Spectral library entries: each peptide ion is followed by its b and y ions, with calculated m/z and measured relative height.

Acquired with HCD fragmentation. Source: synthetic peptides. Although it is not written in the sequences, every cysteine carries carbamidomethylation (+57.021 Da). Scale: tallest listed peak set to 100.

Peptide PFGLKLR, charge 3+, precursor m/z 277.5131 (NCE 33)
1. 175.119 [95] = y1
2. 245.128 [30] = b2
3. 288.203 [100] = y2
4. 293.705 [15] = y5^2
5. 302.150 [49] = b3
6. 416.298 [55] = y3
7. 529.382 [16] = y4
8. 586.404 [69] = y5

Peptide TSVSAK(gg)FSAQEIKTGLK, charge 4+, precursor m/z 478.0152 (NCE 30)
1. 147.113 [27] = y1
2. 159.113 [53] = y3^2
3. 189.087 [49] = b2
4. 260.197 [5] = y2
5. 317.218 [9] = y3
6. 330.226 [9] = y6^2
7. 344.685 [3] = b6^2
8. 375.187 [5] = b4
9. 394.747 [4] = y7^2
10. 418.266 [20] = y4
11. 458.777 [12] = y8^2
12. 488.612 [14] = y12^3
13. 494.295 [35] = y9^2
14. 512.291 [14] = y13^3
15. 537.811 [92] = y10^2
16. 541.302 [27] = y14^3
17. 546.361 [29] = y5
18. 574.325 [18] = y15^3
19. 603.335 [10] = y16^3
20. 611.346 [100] = y11^2
21. 659.445 [23] = y6
22. 732.414 [28] = y12^2
23. 767.933 [18] = y13^2
24. 788.488 [29] = y7
25. 811.449 [46] = y14^2
26. 916.546 [15] = y8
27. 987.583 [9] = y9
28. 1074.615 [11] = y10
29. 1221.684 [9] = y11

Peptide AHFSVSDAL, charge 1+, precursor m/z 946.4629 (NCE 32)
1. 203.139 [2] = y2
2. 209.103 [100] = b2
3. 356.172 [81] = b3
4. 405.198 [1] = y4
5. 443.204 [35] = b4
6. 504.266 [1] = y5
7. 542.272 [14] = b5
8. 629.304 [7] = b6
9. 738.367 [3] = y7
10. 744.331 [20] = b7
11. 815.368 [18] = b8
12. 875.426 [6] = y8

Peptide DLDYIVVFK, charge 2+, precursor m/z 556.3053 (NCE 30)
1. 147.113 [11] = y1
2. 229.118 [40] = b2
3. 294.181 [23] = y2
4. 344.145 [27] = b3
5. 393.250 [21] = y3
6. 492.318 [24] = y4
7. 507.209 [3] = b4
8. 605.402 [24] = y5
9. 620.293 [2] = b5
10. 768.465 [47] = y6
11. 883.492 [100] = y7

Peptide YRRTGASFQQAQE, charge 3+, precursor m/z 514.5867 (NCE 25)
1. 148.060 [26] = y1
2. 276.119 [12] = y2
3. 347.156 [2] = y3
4. 396.709 [2] = b7^2
5. 470.243 [14] = b8^2
6. 534.273 [46] = b9^2
7. 598.302 [90] = b10^2
8. 633.821 [100] = b11^2
9. 689.845 [2] = y12^2
10. 697.850 [61] = b12^2